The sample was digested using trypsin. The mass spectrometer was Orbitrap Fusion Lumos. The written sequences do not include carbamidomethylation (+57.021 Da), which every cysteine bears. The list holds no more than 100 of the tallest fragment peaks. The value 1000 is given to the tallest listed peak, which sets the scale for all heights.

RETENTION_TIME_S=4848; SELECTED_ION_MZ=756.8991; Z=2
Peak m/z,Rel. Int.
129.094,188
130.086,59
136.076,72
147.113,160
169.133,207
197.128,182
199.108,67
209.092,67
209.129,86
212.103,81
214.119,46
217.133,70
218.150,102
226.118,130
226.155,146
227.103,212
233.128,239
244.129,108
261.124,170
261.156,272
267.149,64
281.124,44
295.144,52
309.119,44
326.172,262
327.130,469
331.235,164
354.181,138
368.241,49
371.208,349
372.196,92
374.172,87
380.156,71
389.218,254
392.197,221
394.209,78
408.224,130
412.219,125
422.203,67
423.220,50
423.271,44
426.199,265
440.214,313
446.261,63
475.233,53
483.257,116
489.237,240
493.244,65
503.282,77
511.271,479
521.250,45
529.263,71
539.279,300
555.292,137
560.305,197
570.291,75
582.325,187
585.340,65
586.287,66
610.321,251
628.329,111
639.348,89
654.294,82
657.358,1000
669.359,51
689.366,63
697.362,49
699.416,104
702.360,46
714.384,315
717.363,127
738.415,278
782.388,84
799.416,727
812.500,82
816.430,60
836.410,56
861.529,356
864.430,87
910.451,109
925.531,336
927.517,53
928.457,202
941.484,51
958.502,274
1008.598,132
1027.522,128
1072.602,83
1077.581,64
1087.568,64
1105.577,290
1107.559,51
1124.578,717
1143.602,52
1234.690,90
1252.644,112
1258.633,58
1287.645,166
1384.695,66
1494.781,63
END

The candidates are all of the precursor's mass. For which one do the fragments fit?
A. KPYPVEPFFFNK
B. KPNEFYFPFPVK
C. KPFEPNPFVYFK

Chosen: A (KPYPVEPFFFNK). The b and y ion matches total 18 for A, 4 for B and 5 for C.

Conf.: 99%
Fragment ions: y1-NH3 (130.086); immonium Y (136.076); y1 (147.113); b2-NH3 (209.129); b2 (226.155); y2-NH3 (244.129); y2 (261.156); int(PVE) (326.172); b3-H2O (371.208); b3-NH3 (372.196); int(EPF) (374.172); b3 (389.218); int(PFF) (392.197); y3 (408.224); int(YPVE) (489.237); y4 (555.292); int(PVEPF) (570.291); b5 (585.340); int(PYPVE) (586.287); b6-NH3 (697.362); y5 (702.360); b6 (714.384); int(PVEPFF) (717.363); y6-NH3 (782.388); y6 (799.416); y7-H2O (910.451); y7 (928.457); b8-NH3 (941.484); b8 (958.502); y8 (1027.522); a9 (1077.581); b9-H2O (1087.568); b9 (1105.577); y9-NH3 (1107.559); y9 (1124.578); b10 (1252.644); y10 (1287.645); y11 (1384.695)